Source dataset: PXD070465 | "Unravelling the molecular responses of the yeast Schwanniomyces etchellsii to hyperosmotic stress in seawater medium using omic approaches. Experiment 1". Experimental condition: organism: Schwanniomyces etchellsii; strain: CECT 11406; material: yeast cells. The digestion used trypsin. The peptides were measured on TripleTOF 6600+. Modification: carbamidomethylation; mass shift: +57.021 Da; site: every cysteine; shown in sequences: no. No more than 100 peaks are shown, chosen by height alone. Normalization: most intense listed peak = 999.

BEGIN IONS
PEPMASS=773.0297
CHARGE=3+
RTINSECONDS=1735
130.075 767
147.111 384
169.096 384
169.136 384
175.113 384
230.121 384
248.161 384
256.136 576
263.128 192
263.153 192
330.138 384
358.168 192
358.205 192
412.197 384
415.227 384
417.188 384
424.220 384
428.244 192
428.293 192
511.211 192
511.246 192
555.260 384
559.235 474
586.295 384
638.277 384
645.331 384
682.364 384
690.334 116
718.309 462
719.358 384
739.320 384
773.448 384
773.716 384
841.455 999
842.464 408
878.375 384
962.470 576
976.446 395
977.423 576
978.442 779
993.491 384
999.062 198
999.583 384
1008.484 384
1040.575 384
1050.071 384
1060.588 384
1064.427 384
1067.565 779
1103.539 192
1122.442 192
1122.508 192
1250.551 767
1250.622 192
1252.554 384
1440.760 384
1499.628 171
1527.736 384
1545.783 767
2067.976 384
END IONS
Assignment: TFLTHQIPEWSVCYMNYK
Estimated probability: 0.90
Modified residues: only the fixed ones
Chemical formula: C107H153N25O29S2
Monoisotopic mass: 2316.0707 Da
Precursor error: -1.5 ppm
Backbone bonds with an ion: 7 of 17
Residues whose order the peaks leave open: T1-L3, T4-I7, P8-E9, W10-S11, V12-Y14, N16-Y17
Ions assigned: {"147.111": "y1", "424.220": "y3", "555.260": "y4", "977.423": "y7", "1250.551": "y9", "978.442": "y15^2", "841.455": "b7", "1067.565": "b9", "842.464": "b7 isotope"}